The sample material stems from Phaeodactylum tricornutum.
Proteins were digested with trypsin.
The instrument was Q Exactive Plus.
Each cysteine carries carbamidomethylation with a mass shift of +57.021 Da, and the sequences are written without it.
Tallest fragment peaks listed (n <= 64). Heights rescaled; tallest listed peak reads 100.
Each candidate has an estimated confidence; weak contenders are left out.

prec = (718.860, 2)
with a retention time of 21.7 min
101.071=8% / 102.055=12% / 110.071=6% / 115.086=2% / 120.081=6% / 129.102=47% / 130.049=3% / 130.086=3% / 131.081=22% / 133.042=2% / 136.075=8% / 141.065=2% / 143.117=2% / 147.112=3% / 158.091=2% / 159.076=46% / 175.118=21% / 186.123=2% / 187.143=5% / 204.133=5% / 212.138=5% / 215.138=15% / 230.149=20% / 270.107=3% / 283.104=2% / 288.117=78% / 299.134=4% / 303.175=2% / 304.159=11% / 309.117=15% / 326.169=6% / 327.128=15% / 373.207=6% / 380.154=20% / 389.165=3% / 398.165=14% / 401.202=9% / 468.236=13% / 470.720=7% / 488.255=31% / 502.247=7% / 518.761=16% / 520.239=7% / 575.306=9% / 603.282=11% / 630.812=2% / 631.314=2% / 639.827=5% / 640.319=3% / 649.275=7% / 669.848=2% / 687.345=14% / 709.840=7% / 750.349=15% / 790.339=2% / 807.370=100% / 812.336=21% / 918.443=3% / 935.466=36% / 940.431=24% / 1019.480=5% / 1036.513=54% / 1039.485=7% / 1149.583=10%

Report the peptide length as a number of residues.
It has 14 residues.

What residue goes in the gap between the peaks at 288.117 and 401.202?
Subtraction gives 113.085, which matches the residue mass of leucine or isoleucine (L/I) (113.084).

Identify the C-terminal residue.
Arginine, written R.

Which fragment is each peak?
175.12 -> y1 +R | 303.18 -> y3 +GA | 488.26 -> y5 +AN | 603.28 -> y6 +D | 750.35 -> y7 +F | 807.37 -> y8 +G | 935.47 -> y9 +K | 468.24 -> y9++ | 1036.51 -> y10 +T | 518.76 -> y10++ | 575.31 -> y11++ +I | 639.83 -> y12++ +E | 159.08 -> b2 +SA | 288.12 -> b3 +E | 401.20 -> b4 +I | 502.25 -> b5 +T | 158.09 -> y1-NH3 | 790.34 -> y8-NH3 | 918.44 -> y9-NH3 | 1019.48 -> y10-NH3 | 630.81 -> y12-H2O++ | 631.31 -> y12-NH3++ | 141.07 -> b2-H2O | 270.11 -> b3-H2O | 131.08 -> a2 | 373.21 -> a4 | 186.12 -> internal-KG | 187.14 -> internal-IT-CO | 212.14 -> internal-TK-H2O | 215.14 -> internal-IT | 230.15 -> internal-TK | 102.06 -> immonium E | 120.08 -> immonium F

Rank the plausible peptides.
1. SAEITKGFDANGAR 99%

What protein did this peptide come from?
Gfo/Idh/MocA-like oxidoreductase N-terminal domain-containing protein (PHATRDRAFT_49287, B7GA38), residues 131 to 144.

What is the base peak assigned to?
It is y8 at m/z 807.370: the last 8 residues (GFDANGAR), charge 1+.